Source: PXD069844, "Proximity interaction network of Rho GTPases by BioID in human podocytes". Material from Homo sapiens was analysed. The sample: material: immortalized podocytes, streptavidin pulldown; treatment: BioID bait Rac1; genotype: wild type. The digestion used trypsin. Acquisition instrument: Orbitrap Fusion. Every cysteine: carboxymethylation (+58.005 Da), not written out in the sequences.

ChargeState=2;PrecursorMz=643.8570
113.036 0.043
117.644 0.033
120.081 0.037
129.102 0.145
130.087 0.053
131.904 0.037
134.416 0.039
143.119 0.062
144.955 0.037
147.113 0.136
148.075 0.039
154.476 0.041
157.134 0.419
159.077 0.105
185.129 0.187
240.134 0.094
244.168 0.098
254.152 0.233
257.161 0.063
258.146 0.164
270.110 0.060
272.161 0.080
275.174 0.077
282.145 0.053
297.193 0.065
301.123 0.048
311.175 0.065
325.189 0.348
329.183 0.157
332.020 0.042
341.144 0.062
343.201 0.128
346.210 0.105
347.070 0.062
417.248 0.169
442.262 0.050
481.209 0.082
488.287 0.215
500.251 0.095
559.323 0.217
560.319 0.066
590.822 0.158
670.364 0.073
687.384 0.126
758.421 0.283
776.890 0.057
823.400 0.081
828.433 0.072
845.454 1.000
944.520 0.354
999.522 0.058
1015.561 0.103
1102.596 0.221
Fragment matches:
* 147.113 = y1
* 275.174 = y2
* 346.210 = y3
* 417.248 = y4
* 488.287 = y5
* 559.323 = y6
* 687.384 = y7
* 758.421 = y8
* 845.454 = y9
* 944.520 = y10
* 1015.561 = y11
* 1102.596 = y12
* 185.129 = b2
* 272.161 = b3
* 343.201 = b4
* 442.262 = b5
* 129.102 = y1-H2O
* 130.087 = y1-NH3
* 257.161 = y2-H2O
* 258.146 = y2-NH3
* 329.183 = y3-NH3
* 670.364 = y7-NH3
* 828.433 = y9-NH3
* 254.152 = b3-H2O
* 325.189 = b4-H2O
* 157.134 = a2
* 244.168 = a3
* 159.077 = SA internal
First choice: ALSAVSAQAAAAQK (0.99)
Elemental formula: C54H95N17O19; Precursor mass error: +0.3 ppm; Explained intensity: 78%; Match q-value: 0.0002; Neutral mass: 1285.699 Da